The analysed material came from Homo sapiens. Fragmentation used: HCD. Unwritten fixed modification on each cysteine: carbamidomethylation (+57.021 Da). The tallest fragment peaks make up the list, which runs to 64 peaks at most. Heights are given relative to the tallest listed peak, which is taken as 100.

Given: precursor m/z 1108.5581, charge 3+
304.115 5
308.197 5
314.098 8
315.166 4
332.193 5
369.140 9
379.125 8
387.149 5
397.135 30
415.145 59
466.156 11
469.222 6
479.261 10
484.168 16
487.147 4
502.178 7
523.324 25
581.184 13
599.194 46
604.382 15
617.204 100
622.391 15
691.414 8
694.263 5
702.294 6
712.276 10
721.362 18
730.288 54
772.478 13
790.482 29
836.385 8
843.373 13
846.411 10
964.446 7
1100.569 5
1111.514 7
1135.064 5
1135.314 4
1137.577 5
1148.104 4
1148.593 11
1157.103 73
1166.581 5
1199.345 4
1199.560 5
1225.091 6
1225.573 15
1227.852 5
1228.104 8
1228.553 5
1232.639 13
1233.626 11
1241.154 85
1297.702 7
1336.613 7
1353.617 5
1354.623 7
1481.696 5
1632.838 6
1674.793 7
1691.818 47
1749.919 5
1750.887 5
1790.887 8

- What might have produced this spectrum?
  {"(-17.03)-QDSTSDLIPAPPLSKVPLQQNFQDNQFQGK": 0.99}

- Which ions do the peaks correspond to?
  - 617.204: b6
- 1241.154: y22^2
- 1157.103: y20^2
- 415.145: b4
- 730.288: b7
- 1691.818: y14
- 599.194: b6-18
- 397.135: b4-18
- 523.324: int(PPLSK)
- 721.362: y6
- 484.168: b5-18
- 622.391: int(PPLSKV)
- 1232.639: y22-17^2
- 843.373: b8
- 1148.593: y20-17^2
- 479.261: y4
- 846.411: y14^2
- 712.276: b7-18
- 1790.887: y15
- 314.098: b3
- 836.385: y7
- 1111.514: y9
- 1354.623: y11 M+1
- 502.178: b5
- 964.446: y8
- 1674.793: y14-17
- 1297.702: y23^2
- 1632.838: b16
- 702.294: a7
- 332.193: y3
- 308.197: int(PPL)
- 1353.617: y11
- 304.115: int(DST)
- 387.149: a4
- 315.166: y3-17
- 1148.104: y20-18^2

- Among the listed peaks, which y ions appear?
  y3, y4, y6, y7, y8, y9, y11, y14, y15, y20, y22 and y23.

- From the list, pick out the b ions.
  b3, b4, b5, b6, b7, b8 and b16.

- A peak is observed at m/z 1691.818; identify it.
  m/z 1691.818 represents y14, namely the last 14 residues (PLQQNFQDNQFQGK), charge 1+.

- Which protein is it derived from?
  Neutrophil gelatinase-associated lipocalin (LCN2, P80188), residues 21 to 50.